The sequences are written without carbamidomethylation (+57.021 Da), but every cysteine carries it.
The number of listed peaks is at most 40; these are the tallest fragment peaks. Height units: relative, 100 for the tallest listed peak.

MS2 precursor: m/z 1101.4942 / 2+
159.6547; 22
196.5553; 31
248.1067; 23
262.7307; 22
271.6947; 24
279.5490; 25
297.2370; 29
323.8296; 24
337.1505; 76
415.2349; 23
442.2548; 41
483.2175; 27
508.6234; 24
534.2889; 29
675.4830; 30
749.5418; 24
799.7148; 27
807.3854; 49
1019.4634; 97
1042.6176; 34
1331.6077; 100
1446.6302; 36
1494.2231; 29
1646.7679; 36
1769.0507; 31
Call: EPQSNSLDPSQPDGTDSGTAAK
ID confidence: 90%
Other contenders: n/a
Mods: none | Chemical formula: C88H140N26O40 | Monoisotopic mass: 2200.9720 Da | Share of listed intensity explained: 42% | Backbone bonds with an ion: 5 of 21 | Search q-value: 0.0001 | Protein: RNA helicase (IFIH1, A0A671Y2L6) | Taxon: Sparus aurata | Precursor neutral mass: 2200.974 Da
Interpreted peaks: b3-H2O 337.1505; y6 534.2889; y9 807.3854; y11 1019.4634; y14 1331.6077; y15 1446.6302

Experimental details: The biological material was derived from Sparus aurata. Conditions of this sample: material: liver; trial: overcrowding; time: 54 days. Digestion of the proteins employed trypsin. Measured on Q Exactive.